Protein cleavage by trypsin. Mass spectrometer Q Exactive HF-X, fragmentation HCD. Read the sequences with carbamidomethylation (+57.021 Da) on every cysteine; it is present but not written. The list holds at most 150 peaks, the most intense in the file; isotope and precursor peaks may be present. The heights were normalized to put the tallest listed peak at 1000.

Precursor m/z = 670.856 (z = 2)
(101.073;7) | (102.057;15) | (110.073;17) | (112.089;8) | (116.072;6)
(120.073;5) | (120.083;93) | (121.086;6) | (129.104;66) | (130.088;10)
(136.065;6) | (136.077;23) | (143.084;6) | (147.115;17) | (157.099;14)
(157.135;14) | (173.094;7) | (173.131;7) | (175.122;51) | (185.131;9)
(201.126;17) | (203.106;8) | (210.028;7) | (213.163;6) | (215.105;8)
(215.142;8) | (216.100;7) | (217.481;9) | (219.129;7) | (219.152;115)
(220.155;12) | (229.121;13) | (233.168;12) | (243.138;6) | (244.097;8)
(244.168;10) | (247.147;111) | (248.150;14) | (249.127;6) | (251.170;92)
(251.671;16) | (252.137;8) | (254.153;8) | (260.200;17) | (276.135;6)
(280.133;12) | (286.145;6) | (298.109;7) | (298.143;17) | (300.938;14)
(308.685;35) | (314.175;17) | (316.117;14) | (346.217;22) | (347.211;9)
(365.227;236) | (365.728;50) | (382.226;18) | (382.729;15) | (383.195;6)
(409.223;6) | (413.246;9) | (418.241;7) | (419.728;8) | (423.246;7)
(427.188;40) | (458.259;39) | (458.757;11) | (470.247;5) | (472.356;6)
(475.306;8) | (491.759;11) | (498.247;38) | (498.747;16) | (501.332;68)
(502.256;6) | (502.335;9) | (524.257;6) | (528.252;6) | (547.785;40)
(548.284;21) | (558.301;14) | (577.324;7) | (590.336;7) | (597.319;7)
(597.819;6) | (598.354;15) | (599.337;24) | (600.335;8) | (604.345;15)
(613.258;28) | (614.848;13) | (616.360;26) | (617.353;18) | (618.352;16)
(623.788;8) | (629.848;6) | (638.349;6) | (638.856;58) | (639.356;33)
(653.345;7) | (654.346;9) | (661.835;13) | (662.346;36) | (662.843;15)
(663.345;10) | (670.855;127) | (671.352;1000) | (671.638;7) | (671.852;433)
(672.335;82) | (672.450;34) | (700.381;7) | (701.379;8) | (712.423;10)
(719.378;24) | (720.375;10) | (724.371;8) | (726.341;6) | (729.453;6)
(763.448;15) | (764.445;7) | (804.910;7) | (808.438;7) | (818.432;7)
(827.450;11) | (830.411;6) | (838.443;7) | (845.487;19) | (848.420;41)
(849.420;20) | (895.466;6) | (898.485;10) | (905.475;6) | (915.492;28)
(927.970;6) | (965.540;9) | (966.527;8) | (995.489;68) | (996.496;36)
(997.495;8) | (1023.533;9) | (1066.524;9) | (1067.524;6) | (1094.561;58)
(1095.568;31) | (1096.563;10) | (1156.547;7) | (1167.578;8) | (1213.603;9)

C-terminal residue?
That is arginine (R).

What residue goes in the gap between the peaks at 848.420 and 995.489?
Gap: 147.069 | Match: phenylalanine (F) | Residue mass: 147.068

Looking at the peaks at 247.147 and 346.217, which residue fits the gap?
Subtraction gives 99.070, which matches the residue mass of valine (V) (99.068).

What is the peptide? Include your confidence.
1. FVVFEDEKTAR	confident, 99%

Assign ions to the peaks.
E immonium = 102.057 | R-NH3 immonium = 112.089 | F immonium = 120.083 | F immonium isotope = 121.086 | y1 = 175.122 | a2 = 219.152 | a2 isotope = 220.155 | b2 = 247.147 | b2 isotope = 248.150 | b3 = 346.217 | y3 = 347.211 | y4 = 475.306 | y8(2+) = 498.247 | y8(2+) isotope = 498.747 | y9(2+) = 547.785 | y9(2+) isotope = 548.284 | y10(2+) = 597.319 | y10(2+) isotope = 597.819 | y5 = 604.345 | precursor-NH3(2+) = 662.346 | precursor-NH3(2+) isotope = 662.843 | precursor-NH3(2+) 2nd isotope = 663.345 | precursor(2+) = 670.855 | y6 = 719.378 | y6 isotope = 720.375 | y7-H2O = 830.411 | y7 = 848.420 | y7 isotope = 849.420 | y8 = 995.489 | y8 isotope = 996.496 | y8 2nd isotope = 997.495 | y9 = 1094.561 | y9 isotope = 1095.568 | y9 2nd isotope = 1096.563

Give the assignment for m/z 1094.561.
The peak at m/z 1094.561 is y9: the last 9 residues (VFEDEKTAR), charge 1+.

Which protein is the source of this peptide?
Translation initiation factor IF-2 (infB, A0A5F0MBC6, Carnobacterium divergens), residues 557 to 567; it is shared, with other genes numbering 1.